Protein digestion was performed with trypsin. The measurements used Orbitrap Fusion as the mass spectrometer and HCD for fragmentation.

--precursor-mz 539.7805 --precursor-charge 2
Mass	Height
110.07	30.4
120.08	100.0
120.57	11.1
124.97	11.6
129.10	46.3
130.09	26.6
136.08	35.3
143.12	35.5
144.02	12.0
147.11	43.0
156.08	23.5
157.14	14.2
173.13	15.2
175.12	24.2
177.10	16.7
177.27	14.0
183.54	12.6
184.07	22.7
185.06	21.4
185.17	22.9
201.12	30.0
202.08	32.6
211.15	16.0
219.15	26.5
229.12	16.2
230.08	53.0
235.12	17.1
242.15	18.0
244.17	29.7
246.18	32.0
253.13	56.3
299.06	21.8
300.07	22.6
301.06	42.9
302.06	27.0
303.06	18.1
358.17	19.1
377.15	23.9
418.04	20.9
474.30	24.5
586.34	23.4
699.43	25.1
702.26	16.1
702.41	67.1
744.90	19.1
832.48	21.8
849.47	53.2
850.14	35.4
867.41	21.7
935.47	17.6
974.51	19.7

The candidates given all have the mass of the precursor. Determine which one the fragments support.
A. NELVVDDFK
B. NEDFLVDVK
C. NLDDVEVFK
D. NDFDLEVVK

D, which is NDFDLEVVK. How many b and y ions match? 1 for A, 2 for B, 1 for C and 7 for D.

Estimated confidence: very strong
Interpreted peaks:
120.08 F immonium
129.10 y1-H2O
130.09 y1-NH3
147.11 y1
202.08 a2
230.08 b2
246.18 y2
358.17 internal-DLE
377.15 b3
474.30 y4
702.41 y6
849.47 y7